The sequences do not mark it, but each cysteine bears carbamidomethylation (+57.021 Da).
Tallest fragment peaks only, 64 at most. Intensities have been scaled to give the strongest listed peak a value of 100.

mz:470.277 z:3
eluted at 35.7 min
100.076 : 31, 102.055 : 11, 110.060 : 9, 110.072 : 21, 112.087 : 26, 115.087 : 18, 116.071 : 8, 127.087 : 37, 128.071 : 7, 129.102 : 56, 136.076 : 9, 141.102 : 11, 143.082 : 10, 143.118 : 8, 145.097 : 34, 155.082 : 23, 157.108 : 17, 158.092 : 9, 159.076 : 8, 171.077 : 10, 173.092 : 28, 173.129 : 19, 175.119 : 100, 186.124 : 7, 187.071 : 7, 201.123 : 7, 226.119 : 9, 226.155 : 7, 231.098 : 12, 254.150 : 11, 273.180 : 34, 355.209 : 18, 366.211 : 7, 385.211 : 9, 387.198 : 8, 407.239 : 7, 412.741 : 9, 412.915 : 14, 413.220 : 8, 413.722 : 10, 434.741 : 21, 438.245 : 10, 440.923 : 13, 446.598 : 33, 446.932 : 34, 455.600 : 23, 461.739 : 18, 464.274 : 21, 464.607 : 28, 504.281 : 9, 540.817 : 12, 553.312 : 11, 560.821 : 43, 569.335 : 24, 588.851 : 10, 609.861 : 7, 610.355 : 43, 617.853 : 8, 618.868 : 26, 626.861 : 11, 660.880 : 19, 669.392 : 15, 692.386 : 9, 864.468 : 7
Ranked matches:
1) ATVIRHGETLRR, 99%
Chemical formula: C59H105N23O17
Matched intensity: 63%
Cleavages seen: 7 of 11
Measured neutral mass: 1407.809 Da
Identified fragments: Imm-E = 102.055, Imm-H = 110.072, Imm-R-NH3 = 112.087, a2 = 145.097, b2-H2O = 155.082, y1-H2O = 157.108, y1-NH3 = 158.092, internal-GE-CO = 159.076, b2 = 173.092, internal-TV-CO = 173.129, y1 = 175.119, internal-GE = 187.071, internal-TV = 201.123, internal-ET = 231.098, b3-H2O = 254.150, y4(2+) = 273.180, y6(2+) = 366.211, y10(3+) = 412.915, y7(2+) = 434.741, y11(3+) = 446.598, y11(3+) 13C = 446.932, parent-H2O(3+) = 464.274, parent-H2O(3+) 13C = 464.607, y8-NH3(2+) = 504.281, y9-NH3(2+) = 560.821, y9(2+) = 569.335, y10-H2O(2+) = 609.861, y10-NH3(2+) = 610.355, b11(2+) = 617.853, y10(2+) = 618.868, y11-NH3(2+) = 660.880, y11(2+) = 669.392, b8 = 864.468

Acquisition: Origin (species): Homo sapiens. Experimental condition: method: Q Exactive, nanoUPLC C18, data-dependent MS/MS; material: archaeological dental calculus; extract: FASP tryptic peptides. Digestion: trypsin. Peptide fragmentation: HCD.